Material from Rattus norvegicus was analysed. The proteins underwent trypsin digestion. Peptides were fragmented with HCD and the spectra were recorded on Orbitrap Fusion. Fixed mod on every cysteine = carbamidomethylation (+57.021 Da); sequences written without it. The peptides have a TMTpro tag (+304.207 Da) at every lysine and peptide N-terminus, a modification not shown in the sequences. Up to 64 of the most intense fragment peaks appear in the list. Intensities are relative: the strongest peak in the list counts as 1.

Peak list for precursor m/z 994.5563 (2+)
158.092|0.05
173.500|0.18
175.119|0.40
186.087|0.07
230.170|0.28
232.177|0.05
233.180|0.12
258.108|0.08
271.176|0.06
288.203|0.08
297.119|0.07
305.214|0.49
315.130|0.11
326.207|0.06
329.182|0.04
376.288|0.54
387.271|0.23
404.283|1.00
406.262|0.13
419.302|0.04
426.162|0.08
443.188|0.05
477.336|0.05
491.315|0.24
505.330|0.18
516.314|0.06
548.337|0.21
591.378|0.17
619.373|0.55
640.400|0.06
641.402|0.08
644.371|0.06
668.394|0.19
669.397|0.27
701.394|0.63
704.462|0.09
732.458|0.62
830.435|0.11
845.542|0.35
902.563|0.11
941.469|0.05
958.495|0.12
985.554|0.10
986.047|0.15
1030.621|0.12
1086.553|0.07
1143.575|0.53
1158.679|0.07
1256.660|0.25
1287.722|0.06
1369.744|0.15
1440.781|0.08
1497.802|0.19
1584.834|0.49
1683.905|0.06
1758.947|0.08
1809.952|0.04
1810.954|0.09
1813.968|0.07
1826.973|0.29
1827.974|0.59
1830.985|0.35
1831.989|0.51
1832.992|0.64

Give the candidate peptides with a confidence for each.
VSGALLGQQEGQEVLR
Estimated confidence: 99%

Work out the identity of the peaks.
158.092 [y1-17]; 175.119 [y1]; 186.087 [GQ internal]; 258.108 [QE internal]; 271.176 [y2-17]; 288.203 [y2]; 297.119 [QEG-18 internal]; 305.214 [intact tag]; 315.130 [QEG internal]; 329.182 [SGAL internal]; 376.288 [a1]; 387.271 [y3]; 404.283 [b1]; 443.188 [GQQE internal]; 491.315 [b2]; 516.314 [y4]; 548.337 [b3]; 591.378 [a4]; 619.373 [b4]; 644.371 [y5]; 701.394 [y6]; 704.462 [a5]; 732.458 [b5]; 830.435 [y7]; 845.542 [b6]; 902.563 [b7]; 941.469 [y8-17]; 958.495 [y8]; 985.554 [prec-18^2+]; 986.047 [prec-17^2+]; 1030.621 [b8]; 1086.553 [y9]; 1143.575 [y10]; 1158.679 [b9]; 1256.660 [y11]; 1287.722 [b10]; 1369.744 [y12]; 1440.781 [y13]; 1497.802 [y14]; 1584.834 [y15]